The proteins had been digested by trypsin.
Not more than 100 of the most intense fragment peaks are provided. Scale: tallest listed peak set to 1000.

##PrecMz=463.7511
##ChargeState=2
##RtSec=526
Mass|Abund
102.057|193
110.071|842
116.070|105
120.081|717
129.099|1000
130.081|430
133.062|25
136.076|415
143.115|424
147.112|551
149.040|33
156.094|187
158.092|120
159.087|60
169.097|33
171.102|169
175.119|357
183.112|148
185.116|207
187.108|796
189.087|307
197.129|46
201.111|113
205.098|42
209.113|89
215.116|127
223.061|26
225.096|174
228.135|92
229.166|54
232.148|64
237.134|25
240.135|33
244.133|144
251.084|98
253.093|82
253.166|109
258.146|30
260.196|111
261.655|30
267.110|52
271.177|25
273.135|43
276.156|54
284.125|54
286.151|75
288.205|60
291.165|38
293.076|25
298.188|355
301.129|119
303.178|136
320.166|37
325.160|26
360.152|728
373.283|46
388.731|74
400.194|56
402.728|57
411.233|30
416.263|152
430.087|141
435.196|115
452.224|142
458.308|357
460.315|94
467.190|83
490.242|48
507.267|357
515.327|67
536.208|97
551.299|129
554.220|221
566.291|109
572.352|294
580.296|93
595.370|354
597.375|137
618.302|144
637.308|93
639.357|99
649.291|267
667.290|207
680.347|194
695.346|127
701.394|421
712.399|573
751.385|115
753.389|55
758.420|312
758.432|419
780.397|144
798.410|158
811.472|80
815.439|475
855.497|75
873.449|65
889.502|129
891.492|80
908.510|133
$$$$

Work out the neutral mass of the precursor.
The value is 925.488 Da, the product of (m/z − 1.00728) and 2.

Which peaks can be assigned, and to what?
147.112 y1 +K, 260.196 y2 +L, 373.283 y3 +L, 460.315 y4 +S, 597.375 y5 +H, 712.399 y6 +D, 811.472 y7 +V, 467.190 b4, 554.220 b5 +S, 780.397 b7 +LL, 225.096 b4-H2O++, 536.208 b5-H2O, 649.291 b6-H2O, 187.108 a2, 110.071 imm(H)

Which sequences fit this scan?
DVDHSLLK [99%]

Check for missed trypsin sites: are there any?
None were missed.